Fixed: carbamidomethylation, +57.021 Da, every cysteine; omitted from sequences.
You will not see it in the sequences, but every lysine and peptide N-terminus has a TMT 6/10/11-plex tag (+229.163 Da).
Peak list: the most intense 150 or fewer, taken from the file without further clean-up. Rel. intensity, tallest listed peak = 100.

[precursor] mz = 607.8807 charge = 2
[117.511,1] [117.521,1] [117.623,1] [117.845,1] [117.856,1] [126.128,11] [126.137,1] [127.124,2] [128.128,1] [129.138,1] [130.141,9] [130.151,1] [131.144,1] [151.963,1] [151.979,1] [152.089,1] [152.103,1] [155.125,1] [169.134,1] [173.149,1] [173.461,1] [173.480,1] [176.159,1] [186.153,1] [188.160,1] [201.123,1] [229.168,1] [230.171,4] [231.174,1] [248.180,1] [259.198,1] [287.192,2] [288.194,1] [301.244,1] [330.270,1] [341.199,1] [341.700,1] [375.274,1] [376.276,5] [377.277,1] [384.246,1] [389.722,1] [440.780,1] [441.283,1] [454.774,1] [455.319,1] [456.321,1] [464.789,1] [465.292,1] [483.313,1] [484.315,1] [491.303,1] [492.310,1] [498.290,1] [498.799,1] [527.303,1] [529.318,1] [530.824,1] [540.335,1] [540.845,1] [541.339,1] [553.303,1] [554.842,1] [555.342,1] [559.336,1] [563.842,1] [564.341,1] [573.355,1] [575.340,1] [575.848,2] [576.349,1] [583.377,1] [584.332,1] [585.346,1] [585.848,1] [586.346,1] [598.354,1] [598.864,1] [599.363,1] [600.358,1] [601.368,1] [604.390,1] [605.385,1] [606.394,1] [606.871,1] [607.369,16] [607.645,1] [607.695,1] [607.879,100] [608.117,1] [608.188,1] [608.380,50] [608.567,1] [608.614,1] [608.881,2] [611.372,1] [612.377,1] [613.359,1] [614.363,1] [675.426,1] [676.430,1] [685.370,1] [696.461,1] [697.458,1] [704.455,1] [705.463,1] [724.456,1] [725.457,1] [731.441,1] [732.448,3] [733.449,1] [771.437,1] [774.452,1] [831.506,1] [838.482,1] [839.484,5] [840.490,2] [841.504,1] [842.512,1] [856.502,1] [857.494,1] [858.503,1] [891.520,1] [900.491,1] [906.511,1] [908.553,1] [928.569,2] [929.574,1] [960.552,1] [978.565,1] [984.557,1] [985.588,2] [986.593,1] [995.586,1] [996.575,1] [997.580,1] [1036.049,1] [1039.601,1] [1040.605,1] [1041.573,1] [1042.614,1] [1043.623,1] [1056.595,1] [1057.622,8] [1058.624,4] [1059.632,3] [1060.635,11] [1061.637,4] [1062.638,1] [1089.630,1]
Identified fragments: [(376.276, "y1 +K"), (491.303, "y2 +D"), (604.390, "y3 +I"), (675.426, "y4 +A"), (732.448, "y5 +G"), (928.569, "y7 +PV"), (464.789, "y7^2+"), (287.192, "b1 +G"), (384.246, "b2 +P"), (483.313, "b3 +V"), (540.335, "b4 +G"), (611.372, "b5 +A"), (724.456, "b6 +I"), (839.484, "b7 +D"), (259.198, "a1"), (455.319, "a3"), (583.377, "a5"), (696.461, "a6"), (607.879, "p^2+"), (553.303, "PVGAID internal"), (230.171, "whole tag"), (126.128, "tag reporter"), (127.124, "tag reporter"), (128.128, "tag reporter"), (129.138, "tag reporter"), (130.141, "tag reporter"), (131.144, "tag reporter"), (231.174, "whole tag iso1"), (288.194, "b1 iso1"), (377.277, "y1 iso1"), (456.321, "a3 iso1"), (465.292, "y7^2+ iso1"), (484.315, "b3 iso1"), (492.310, "y2 iso1"), (541.339, "b4 iso1"), (608.380, "p^2+ iso1"), (608.881, "p^2+ iso2"), (612.377, "b5 iso1"), (676.430, "y4 iso1"), (725.457, "b6 iso1"), (733.449, "y5 iso1"), (840.490, "b7 iso1"), (929.574, "y7 iso1")]
Putative IDs:
  GPVGAIDK 0.99
Calculated mass: 1213.7436 Da
Explained intensity: 74%
Bond coverage: 7 of 7
Measured neutral mass: 1213.747 Da
Residues the ladder does not order: none

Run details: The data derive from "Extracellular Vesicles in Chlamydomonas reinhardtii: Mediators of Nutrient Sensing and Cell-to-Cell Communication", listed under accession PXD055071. The sample is from Chlamydomonas reinhardtii. Sample conditions: material: extracellular vesicles from culture medium. Peptides were produced with trypsin as the protease. Tandem mass spectra were obtained on Orbitrap Fusion by means of HCD fragmentation.